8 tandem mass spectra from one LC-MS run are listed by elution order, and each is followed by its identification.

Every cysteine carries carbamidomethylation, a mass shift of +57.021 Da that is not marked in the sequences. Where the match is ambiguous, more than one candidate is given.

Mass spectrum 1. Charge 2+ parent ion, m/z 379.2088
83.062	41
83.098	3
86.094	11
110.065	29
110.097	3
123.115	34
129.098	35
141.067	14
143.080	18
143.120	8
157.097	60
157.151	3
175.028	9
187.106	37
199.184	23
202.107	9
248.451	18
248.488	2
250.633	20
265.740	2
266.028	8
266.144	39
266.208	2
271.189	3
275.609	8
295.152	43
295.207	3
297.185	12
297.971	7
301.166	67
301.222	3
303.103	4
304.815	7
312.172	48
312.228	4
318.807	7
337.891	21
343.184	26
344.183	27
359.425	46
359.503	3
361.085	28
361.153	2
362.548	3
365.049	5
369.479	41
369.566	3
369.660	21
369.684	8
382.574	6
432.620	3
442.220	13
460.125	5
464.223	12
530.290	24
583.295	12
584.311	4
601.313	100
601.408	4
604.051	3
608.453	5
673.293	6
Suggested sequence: GVAAFHR (confidence 0.90)
Modified residues: none | Bonds covered: 4 of 6
Marked peaks: 157.097: b2; 295.152: y2-NH3; 301.166: y5++; 312.172: y2; 442.220: y3-NH3; 530.290: y4; 583.295: b6; 601.313: y5

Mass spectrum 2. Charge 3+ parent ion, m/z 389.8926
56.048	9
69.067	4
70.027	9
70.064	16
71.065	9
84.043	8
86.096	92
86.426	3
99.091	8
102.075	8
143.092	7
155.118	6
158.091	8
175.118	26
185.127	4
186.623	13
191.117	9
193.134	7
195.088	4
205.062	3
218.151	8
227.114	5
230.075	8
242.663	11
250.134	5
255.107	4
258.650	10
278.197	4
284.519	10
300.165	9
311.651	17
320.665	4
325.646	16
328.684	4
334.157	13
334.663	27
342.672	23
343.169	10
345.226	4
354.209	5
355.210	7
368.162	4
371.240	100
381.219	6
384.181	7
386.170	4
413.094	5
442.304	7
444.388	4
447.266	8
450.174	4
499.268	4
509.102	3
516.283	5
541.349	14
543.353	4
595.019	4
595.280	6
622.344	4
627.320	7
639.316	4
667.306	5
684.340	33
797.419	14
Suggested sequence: IRDNQGIPVR (confidence 0.99)
Modified residues: none | Bonds covered: 5 of 9
Marked peaks: 70.064: imm(P); 84.043: imm(Q-NH3); 86.096: imm(L/I); 158.091: y1-NH3; 175.118: y1; 230.075: internal-DN; 242.663: y4++; 250.134: b4++; 334.157: b6-NH3++; 342.672: b6++; 354.209: y3-NH3; 371.240: y3; 499.268: b4; 541.349: y5; 627.320: b5; 667.306: b6-NH3; 684.340: b6; 797.419: b7

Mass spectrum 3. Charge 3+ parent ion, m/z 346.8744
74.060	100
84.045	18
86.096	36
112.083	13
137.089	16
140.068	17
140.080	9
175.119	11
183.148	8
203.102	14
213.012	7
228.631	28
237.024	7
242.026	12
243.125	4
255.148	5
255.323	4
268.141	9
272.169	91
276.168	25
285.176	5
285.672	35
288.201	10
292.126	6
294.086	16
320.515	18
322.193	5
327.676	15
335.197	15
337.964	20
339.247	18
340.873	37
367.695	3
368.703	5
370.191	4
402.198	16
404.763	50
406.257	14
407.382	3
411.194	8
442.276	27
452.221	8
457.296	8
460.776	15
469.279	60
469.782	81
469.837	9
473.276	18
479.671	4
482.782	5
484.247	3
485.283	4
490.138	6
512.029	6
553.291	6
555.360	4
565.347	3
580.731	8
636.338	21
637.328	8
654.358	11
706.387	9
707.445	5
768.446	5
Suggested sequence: TERPLGLPR (confidence 0.99)
Modified residues: none | Bonds covered: 7 of 8
Marked peaks: 74.060: a1; 84.045: imm(E-H2O); 86.096: imm(L/I); 175.119: y1; 203.102: a2; 255.148: y2-NH3; 272.169: y2; 327.676: b6++; 340.873: precursor-H2O+++; 404.763: y7++; 442.276: y4; 460.776: y8-NH3++; 469.279: y8++; 484.247: b4; 555.360: y5; 636.338: b6-H2O; 637.328: b6-NH3; 654.358: b6

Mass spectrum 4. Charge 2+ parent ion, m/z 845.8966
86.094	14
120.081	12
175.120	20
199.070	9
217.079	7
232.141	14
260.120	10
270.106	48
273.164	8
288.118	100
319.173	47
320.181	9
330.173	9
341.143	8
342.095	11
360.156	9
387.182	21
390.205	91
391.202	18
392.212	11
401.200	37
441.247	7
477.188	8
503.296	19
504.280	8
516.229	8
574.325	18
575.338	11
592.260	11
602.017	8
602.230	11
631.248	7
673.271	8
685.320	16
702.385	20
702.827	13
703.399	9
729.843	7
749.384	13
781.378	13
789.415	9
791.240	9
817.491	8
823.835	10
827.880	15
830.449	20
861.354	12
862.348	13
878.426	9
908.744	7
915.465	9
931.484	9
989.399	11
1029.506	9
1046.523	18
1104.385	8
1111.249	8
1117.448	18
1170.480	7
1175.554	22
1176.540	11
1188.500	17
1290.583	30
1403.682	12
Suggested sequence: (ac)-SSALDEDTQQAIASGR (confidence 0.99)
Modified residues: acetylation on the N-terminus | Bonds covered: 15 of 15
Marked peaks: 86.094: imm(L/I); 175.120: y1; 199.070: b2-H2O; 217.079: b2; 232.141: y2; 260.120: a3; 270.106: b3-H2O; 288.118: b3; 319.173: y3; 390.205: y4; 401.200: b4; 441.247: internal-QQAI; 503.296: y5; 516.229: b5; 574.325: y6; 702.385: y7; 781.378: y15++; 830.449: y8; 861.354: b8; 931.484: y9; 989.399: b9; 1029.506: y10-NH3; 1046.523: y10; 1117.448: b10; 1170.480: b11-H2O; 1175.554: y11; 1188.500: b11; 1290.583: y12; 1403.682: y13

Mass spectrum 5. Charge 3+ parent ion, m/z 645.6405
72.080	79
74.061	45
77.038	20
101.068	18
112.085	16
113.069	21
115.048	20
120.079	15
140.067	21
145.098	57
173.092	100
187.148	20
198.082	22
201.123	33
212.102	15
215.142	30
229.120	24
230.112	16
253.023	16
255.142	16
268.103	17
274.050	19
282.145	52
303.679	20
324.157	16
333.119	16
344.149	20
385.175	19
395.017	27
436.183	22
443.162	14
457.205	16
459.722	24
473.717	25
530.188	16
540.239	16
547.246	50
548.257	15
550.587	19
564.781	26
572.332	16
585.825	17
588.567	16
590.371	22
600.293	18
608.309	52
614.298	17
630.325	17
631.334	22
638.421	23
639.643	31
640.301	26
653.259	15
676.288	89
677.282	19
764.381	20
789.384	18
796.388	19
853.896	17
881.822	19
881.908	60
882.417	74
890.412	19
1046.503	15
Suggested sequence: EVAGTCASLGVTIEGEDAR (confidence 0.90)
Modified residues: only the fixed ones | Bonds covered: 6 of 18
Marked peaks: 72.080: imm(V); 74.061: imm(T); 112.085: imm(R-NH3); 201.123: a2; 212.102: internal-AGT-H2O; 229.120: b2; 230.112: internal-AGT; 282.145: b3-H2O; 333.119: internal-TCA; 547.246: y5; 639.643: precursor-H2O+++; 676.288: y6; 789.384: y7; 853.896: y17++; 890.412: y8; 1046.503: y10

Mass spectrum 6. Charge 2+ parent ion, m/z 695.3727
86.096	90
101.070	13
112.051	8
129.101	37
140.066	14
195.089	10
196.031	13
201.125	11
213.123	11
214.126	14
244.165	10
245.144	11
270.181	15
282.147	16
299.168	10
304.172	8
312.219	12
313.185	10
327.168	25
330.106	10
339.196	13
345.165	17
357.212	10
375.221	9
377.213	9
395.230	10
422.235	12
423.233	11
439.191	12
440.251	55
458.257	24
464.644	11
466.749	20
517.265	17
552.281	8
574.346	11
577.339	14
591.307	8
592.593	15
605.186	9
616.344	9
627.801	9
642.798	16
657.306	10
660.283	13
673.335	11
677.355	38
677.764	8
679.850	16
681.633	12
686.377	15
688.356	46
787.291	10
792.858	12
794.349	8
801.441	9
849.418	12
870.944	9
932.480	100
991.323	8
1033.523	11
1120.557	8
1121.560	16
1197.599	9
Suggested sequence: GVLSTPFPSVTER (confidence 0.90)
Modified residues: none | Bonds covered: 5 of 12
Marked peaks: 86.096: imm(L/I); 129.101: a2; 270.181: b3; 339.196: b4-H2O; 357.212: b4; 440.251: b5-H2O; 458.257: b5; 466.749: y8++; 517.265: y9++; 591.307: y5; 686.377: precursor-H2O++; 688.356: y6; 932.480: y8; 1033.523: y9; 1120.557: y10; 1197.599: b12-H2O

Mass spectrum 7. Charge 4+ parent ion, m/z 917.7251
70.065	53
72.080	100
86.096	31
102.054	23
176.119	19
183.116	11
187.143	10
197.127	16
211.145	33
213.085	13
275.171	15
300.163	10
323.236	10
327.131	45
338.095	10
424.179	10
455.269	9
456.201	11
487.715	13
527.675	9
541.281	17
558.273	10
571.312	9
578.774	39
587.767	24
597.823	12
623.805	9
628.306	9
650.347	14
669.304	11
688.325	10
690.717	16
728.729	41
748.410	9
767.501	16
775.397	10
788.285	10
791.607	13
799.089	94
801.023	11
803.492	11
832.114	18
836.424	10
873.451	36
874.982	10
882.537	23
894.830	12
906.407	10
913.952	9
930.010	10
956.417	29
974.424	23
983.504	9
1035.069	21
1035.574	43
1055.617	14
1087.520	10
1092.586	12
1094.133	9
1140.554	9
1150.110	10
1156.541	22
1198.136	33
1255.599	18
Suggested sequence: ITVDEETGELSVPDNPIIPIIHGDGIGTDVGPAAQK (confidence 0.90)
Modified residues: none | Bonds covered: 10 of 35
Marked peaks: 70.065: imm(P); 72.080: imm(V); 86.096: imm(L/I); 102.054: imm(E); 187.143: a2; 197.127: b2-H2O; 211.145: internal-PI; 213.085: internal-PD; 275.171: y2; 327.131: internal-PDN; 424.179: internal-PDNP; 558.273: b5; 571.312: y6; 650.347: internal-PDNPII; 669.304: b6-H2O; 799.089: y24+++; 832.114: y25+++; 873.451: y18++; 930.010: y19++; 956.417: b9-H2O; 974.424: b9; 1035.069: y21++; 1035.574: y21++ 13C; 1087.520: b10; 1156.541: b11-H2O; 1198.136: y24++; 1255.599: b12-H2O

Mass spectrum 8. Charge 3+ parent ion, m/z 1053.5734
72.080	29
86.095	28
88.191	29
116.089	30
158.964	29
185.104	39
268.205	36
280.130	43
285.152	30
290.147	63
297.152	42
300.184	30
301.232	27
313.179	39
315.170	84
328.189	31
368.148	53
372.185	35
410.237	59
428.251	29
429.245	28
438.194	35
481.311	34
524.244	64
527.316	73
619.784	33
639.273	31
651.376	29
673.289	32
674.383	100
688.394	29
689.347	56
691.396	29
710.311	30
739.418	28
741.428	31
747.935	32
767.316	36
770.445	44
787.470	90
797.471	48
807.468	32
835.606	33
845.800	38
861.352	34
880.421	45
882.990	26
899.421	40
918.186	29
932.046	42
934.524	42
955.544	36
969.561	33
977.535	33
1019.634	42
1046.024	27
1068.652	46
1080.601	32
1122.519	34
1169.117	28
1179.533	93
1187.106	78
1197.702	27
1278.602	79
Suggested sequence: LNSLVFLPAIGLAQGVSTVVGQNLGADYADR (confidence 0.90)
Modified residues: none | Bonds covered: 16 of 30
Marked peaks: 72.080: imm(V); 86.095: imm(L/I); 290.147: y2; 297.152: b3-H2O; 315.170: b3; 372.185: internal-QGVS; 410.237: b4-H2O; 428.251: b4; 524.244: y4; 527.316: b5; 639.273: y5; 674.383: b6; 689.347: y13++; 710.311: y6; 770.445: b7-NH3; 787.470: b7; 880.421: y8; 955.544: b9; 1046.024: y21++; 1068.652: b10; 1122.519: y10; 1179.533: y11; 1278.602: y12

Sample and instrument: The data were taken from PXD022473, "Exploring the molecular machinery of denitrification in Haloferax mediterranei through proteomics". Biological source: Haloferax mediterranei ATCC 33500. Sample details: strain: R-4 (ATCC 33500); material: membrane fraction (detergent micelles); genotype: wild type; treatment: anaerobic with 50 mM nitrate (denitrifying); time: 6 days anaerobic incubation; medium: 20% salt water with 0.5% yeast extract; extract: Triton X-100 solubilised membrane proteins; method: reversed-phase peptide LC, positive ESI QTOF, Auto MS/MS. Protease for the digest: trypsin. Fragmentation | CID.